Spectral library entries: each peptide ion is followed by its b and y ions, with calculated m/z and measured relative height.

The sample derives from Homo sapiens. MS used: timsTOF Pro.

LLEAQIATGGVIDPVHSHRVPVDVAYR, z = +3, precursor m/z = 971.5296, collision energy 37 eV
356.218 64 b(3)
427.255 83 b(4)
508.288 39 y(4)
555.314 68 b(5)
649.852 94 y(11) 2+
668.398 63 b(6)
739.435 58 b(7)
816.442 56 y(14) 2+
819.436 17 y(7)
840.483 88 b(8)
873.955 100 y(15) 2+
918.504 42 y(8)
954.525 75 b(10)
1008.542 51 y(18) 2+
1087.577 82 y(20) 2+
1123.095 54 y(21) 2+
1179.637 39 y(22) 2+
1243.667 48 y(23) 2+
1279.185 32 y(24) 2+
1288.203 18 b(25) 2+

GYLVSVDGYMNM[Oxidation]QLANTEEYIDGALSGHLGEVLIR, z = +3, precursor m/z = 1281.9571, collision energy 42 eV
661.383 72 y(13) 2+
686.420 40 y(6)
734.372 100 b(7)
954.457 90 b(9)
1193.700 71 y(11)

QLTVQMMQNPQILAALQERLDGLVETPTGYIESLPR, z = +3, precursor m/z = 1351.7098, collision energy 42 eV
570.325 33 b(5)
601.330 48 y(5)
832.406 54 b(7)
934.499 91 y(8)
960.464 100 b(8)
1074.507 90 b(9)
1631.864 75 y(15)

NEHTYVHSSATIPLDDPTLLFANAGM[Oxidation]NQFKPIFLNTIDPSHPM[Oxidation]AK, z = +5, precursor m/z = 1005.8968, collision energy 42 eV
441.199 54 b(7) 2+
462.238 56 y(4)
484.715 48 b(8) 2+
528.231 68 b(9) 2+
556.774 47 y(10) 2+
563.749 69 b(10) 2+
613.795 100 y(11) 2+
614.273 39 b(11) 2+
670.815 72 b(12) 2+
744.331 39 b(6)
775.884 54 b(14) 2+
783.382 37 y(7)
833.397 54 b(15) 2+
898.409 37 y(8)
968.422 52 b(8)
989.961 71 b(18) 2+
1011.493 35 y(9)
1046.503 53 b(19) 2+
1103.045 39 b(20) 2+
1107.572 26 y(19) 2+
1126.491 34 b(10)
1227.539 28 b(11)
1269.119 10 b(23) 2+
1333.148 48 b(25) 2+
1340.623 12 b(12)

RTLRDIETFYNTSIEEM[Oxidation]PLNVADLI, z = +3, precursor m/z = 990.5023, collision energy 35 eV
245.186 31 y(2)
360.213 38 y(3)
371.240 68 b(3)
530.318 69 y(5)
566.809 47 b(9) 2+
644.361 47 y(6)
648.341 69 b(10) 2+
705.362 53 b(11) 2+
755.886 51 b(12) 2+
799.402 60 b(13) 2+
854.498 68 y(8)
855.944 57 b(14) 2+
920.465 68 b(15) 2+
984.987 55 b(16) 2+
1001.534 34 y(9)
1058.504 28 b(17) 2+
1259.619 40 y(11)
1270.129 32 b(21) 2+
1305.647 100 b(22) 2+
1419.703 50 b(24) 2+
1459.735 38 y(13)

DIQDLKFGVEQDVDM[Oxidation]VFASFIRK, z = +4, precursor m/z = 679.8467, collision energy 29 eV
229.118 95 b(2)
357.177 21 b(3)
361.221 100 y(6) 2+
434.756 75 y(7) 2+
472.204 20 b(4)
563.366 42 y(4)
585.288 34 b(5)
615.321 80 y(10) 2+
650.398 63 y(5)
664.855 63 y(11) 2+
721.436 54 y(6)
722.369 43 y(12) 2+
786.398 55 y(13) 2+
868.504 47 y(7)
900.453 61 y(15) 2+
917.473 41 b(8)
928.964 72 y(16) 2+
967.572 31 y(8)
1002.498 77 y(17) 2+
1016.541 20 b(9)
1229.635 12 y(10)